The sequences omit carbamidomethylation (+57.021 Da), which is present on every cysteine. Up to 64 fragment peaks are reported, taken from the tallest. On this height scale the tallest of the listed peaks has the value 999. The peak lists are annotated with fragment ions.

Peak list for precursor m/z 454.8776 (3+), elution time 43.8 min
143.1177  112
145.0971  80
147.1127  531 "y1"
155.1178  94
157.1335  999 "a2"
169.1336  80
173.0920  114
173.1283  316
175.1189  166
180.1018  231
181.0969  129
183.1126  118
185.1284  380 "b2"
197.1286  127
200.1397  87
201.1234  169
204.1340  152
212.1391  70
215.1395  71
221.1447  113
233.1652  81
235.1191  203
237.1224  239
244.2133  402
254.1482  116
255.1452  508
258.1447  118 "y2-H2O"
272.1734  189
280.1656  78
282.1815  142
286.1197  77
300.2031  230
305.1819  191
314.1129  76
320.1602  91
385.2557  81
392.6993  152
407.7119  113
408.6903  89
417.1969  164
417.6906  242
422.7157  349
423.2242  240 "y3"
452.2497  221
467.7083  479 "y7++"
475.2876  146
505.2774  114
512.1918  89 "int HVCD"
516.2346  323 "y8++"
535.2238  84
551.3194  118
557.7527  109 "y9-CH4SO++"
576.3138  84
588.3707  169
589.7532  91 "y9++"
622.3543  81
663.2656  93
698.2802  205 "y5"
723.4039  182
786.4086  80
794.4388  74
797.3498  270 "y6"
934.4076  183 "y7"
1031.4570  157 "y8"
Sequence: ALM[Oxidation]PHVCDFEK
Reliability: 99%
Mods: oxidation on M3; Monoisotopic mass: 1361.6108 Da; Precursor error: +0.1 ppm; Backbone bonds with an ion: 7 of 10; Residues whose order the peaks leave open: A1-L2, C7-D8, F9-E10

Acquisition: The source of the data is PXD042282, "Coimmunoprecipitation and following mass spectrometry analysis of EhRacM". Derived from Entamoeba histolytica HM-1:IMSS. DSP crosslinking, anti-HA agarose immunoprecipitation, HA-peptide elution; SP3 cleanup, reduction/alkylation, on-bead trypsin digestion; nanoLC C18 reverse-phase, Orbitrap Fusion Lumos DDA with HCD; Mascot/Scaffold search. Sample details: strain: HM-1:IMSS; material: trophozoites; genotype: empty vector (pEhEx-HA mock); treatment: DSP crosslinking; medium: BIS medium; extract: anti-HA co-immunoprecipitation eluate. The protease used was trypsin. Instrument: Orbitrap Fusion Lumos.